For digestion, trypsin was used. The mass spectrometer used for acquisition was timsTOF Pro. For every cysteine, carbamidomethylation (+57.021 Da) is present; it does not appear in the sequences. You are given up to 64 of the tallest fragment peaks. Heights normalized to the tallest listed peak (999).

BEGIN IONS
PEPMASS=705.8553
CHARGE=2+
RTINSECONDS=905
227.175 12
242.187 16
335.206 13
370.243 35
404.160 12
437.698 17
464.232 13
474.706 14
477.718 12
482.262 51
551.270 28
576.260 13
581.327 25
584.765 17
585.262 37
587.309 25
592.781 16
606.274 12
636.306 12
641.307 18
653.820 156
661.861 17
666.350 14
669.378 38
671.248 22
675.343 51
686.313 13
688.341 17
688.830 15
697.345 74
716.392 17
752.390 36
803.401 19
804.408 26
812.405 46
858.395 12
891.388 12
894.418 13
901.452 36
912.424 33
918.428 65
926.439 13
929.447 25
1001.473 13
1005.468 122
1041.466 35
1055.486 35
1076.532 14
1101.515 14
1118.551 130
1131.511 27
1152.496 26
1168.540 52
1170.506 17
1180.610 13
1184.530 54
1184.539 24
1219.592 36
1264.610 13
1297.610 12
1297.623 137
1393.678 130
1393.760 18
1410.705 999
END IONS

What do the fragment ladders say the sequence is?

The precursor m/z of 705.8553 at charge 2+ translates to a neutral mass of 1409.696 Da.

For the y series, read from the C-terminus and start from water plus a proton (19.018):
y? 482.262: +463.244 = a gap, left open
y? 581.327: +99.065 = V
y? 752.390: +171.063 = a gap consistent with G + N
y? 912.424: +160.034 = C(+57.02)
y? 1041.466: +129.042 = E
y? 1297.623: +256.157 = a gap consistent with K + Q
Interval from the last y ion to the full peptide (MH+): 113.08 = L/I

b ladder from the N-terminus, baseline proton = 1.007:
b2 242.187: +241.180 = a gap consistent with K + L/I
b3 370.243: +128.056 = Q
b? 929.447: +559.204 = a gap, left open
b? 1076.532: +147.085 = F
b? 1264.610: +188.078 = a gap consistent with G + M, or S + T
Beyond the last b ion, up to the whole peptide (MH+, less water): 128.08 = K

Given the precursor mass, the b ion at 242.187 and the y ion at 1297.623 break bonds that are 128.10 apart: K

Reading, N- to C-terminus: LKQEC[171.063 Da]VF[188.078 Da]K (unresolved stretches are given as masses). I and L are not distinguished.

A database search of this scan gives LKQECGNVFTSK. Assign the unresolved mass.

The gap of 171.063 is GN, calculated 171.064.
The gap of 188.078 is TS, calculated 188.080.
Its calculated mass is 1409.697 Da, and the precursor gives 1409.696.

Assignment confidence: firm
Ion assignments: 242.187 is b2; 370.243 is b3; 482.262 is y4; 576.260 is y10-H2O++; 581.327 is y5; 585.262 is y10++; 641.307 is b5-H2O; 697.345 is parent-NH3++; 752.390 is y7; 894.418 is y8-H2O; 901.452 is a8; 912.424 is y8; 929.447 is b8; 1041.466 is y9; 1076.532 is b9; 1152.496 is y10-NH3; 1264.610 is b11; 1297.623 is y11; 1410.705 is parent